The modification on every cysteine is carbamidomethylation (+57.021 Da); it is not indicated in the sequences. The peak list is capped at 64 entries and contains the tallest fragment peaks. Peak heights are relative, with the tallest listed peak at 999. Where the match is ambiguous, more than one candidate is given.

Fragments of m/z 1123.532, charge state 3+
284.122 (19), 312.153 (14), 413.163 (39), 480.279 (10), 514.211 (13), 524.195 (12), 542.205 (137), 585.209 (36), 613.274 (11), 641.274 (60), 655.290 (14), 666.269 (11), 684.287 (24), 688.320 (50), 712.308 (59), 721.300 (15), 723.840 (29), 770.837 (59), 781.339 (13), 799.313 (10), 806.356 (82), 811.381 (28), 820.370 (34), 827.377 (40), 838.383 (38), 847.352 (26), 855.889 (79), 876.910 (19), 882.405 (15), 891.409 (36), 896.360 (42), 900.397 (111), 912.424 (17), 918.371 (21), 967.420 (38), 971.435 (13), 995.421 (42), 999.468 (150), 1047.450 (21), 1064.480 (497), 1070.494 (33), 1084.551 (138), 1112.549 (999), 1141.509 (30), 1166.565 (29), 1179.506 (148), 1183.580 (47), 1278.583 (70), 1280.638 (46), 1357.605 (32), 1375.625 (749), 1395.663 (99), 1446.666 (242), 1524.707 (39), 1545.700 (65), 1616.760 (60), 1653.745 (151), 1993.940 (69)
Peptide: SSRPVEEDVIPADEEVAVAPVDPENEDVYAK 0.99
Chemical formula: C145H226N36O56 | Monoisotopic mass: 3367.5943 Da | Bond coverage: 17 of 30 | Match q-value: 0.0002
Assigned peaks: {"int. PAD": 284.122, "int. PVD": 312.153, "int. PADE": 413.163, "y4": 480.279, "int. PADEE": 542.205, "int. PENED": 585.209, "int. PADEEV": 641.274, "y12^2+": 688.320, "y13^2+": 723.840, "y7-H2O": 820.370, "b15^2+": 827.377, "y7": 838.383, "b16^2+": 876.910, "b8": 900.397, "b17^2+": 912.424, "y8": 967.420, "b9": 999.468, "y9-NH3": 1047.450, "y9": 1064.480, "a10": 1084.551, "b10": 1112.549, "y10": 1179.506, "y11": 1278.583, "b12": 1280.638, "y12-H2O": 1357.605, "y12": 1375.625, "b13": 1395.663, "y13": 1446.666, "b14": 1524.707, "y15": 1616.760, "b15": 1653.745, "b19": 1993.940}

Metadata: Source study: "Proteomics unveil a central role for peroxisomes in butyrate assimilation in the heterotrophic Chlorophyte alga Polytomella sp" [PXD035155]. Source species: Polytomella sp. SAG 198.80. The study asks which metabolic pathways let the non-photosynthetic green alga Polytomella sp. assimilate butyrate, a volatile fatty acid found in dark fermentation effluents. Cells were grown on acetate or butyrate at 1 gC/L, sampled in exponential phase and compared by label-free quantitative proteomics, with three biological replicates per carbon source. Recorded for this sample: strain: SAG 198.80; material: cells; medium: HAP medium with acetate (1 gC/L); time: exponential growth phase. The proteins underwent trypsin digestion. Acquisition was done on Q Exactive HF.